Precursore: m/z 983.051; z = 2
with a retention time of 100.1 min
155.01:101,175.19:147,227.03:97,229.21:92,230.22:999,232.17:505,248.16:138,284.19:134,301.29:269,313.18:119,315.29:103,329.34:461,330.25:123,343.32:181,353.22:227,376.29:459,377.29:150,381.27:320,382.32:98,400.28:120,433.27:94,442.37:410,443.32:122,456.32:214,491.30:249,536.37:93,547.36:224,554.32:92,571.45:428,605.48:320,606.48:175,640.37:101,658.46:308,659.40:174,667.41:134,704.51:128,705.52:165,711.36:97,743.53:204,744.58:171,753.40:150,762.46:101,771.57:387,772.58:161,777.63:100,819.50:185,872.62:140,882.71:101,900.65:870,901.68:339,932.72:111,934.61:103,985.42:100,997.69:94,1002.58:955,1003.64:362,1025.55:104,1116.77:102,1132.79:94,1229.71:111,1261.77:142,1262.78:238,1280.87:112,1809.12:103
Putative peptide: (+229.16)-VLYVGGLAEEVDDK(+229.16) (0.99)
Modified residues: a TMT 6/10/11-plex tag on the N-terminus and a TMT 6/10/11-plex tag on K14
Cleavages seen: 8 of 13
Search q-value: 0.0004
Protein's organism: Homo sapiens
Neutral mass: 1964.087 Da
Peak annotations:
1002.58,b8
329.34,b1
376.29,y1
442.37,b2
1003.64,b8 iso1
605.48,b3
301.29,a1
491.30,y2
743.53,b5-H2O
705.52,y4
377.29,y1 iso1
753.40,y12-H2O²⁺
1261.77,y10
704.51,b4
443.32,b2 iso1
762.46,y12²⁺

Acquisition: The sample comes from Homo sapiens. Protease used: trypsin. Spectra from Orbitrap Fusion, fragmentation method HCD. Fragments were measured at unit resolution, so match them within 0.5 m/z.